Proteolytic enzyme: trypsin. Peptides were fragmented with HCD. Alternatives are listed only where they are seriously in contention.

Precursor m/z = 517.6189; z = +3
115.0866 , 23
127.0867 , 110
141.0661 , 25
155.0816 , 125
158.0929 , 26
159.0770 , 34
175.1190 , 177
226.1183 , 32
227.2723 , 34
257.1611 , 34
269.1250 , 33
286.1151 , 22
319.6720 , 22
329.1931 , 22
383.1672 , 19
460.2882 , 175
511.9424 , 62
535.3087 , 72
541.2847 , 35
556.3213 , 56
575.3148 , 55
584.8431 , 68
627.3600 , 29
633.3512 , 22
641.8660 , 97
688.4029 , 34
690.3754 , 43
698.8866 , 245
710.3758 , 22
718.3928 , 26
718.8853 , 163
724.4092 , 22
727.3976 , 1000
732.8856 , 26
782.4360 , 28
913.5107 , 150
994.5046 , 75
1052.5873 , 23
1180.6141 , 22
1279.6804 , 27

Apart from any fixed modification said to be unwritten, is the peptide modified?
No, there is none to report.

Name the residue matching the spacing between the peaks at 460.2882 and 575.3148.
It works out to 115.0266, which fits aspartate (D) (residue mass 115.0269).

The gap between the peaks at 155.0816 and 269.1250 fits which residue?
The gap is 114.0434, which matches asparagine (N), residue mass 114.0429.

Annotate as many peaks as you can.
ion	m/z
y1	175.1190
y4	460.2882
y5	575.3148
y6	688.4029
y8	913.5107
y9^2	535.3087
y10^2	584.8431
y11^2	641.8660
y12^2	698.8866
y13^2	727.3976
b2	155.0816
b3	269.1250
b4	383.1672
b6^2	319.6720
y1-NH3	158.0929
y2-NH3	257.1611
y9-NH3	1052.5873
y11-NH3^2	633.3512
y12-NH3^2	690.3754
y13-H2O^2	718.3928
y13-NH3^2	718.8853
a2	127.0867
precursor-NH3^3	511.9424
int. PQ	226.1183
int. GNN	286.1151

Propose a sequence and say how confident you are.
PGNNVRPQLDSVVR [0.99]

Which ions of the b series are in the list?
b2, b3, b4 and b6.

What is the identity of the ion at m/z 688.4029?
What appears at m/z 688.4029 is y6, namely the last 6 residues (LDSVVR), charge 1+.

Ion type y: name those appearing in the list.
y1, y4, y5, y6, y8, y9, y10, y11, y12 and y13.

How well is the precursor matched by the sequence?
Since the calculated m/z is 517.6181, the error works out to +1.5 ppm.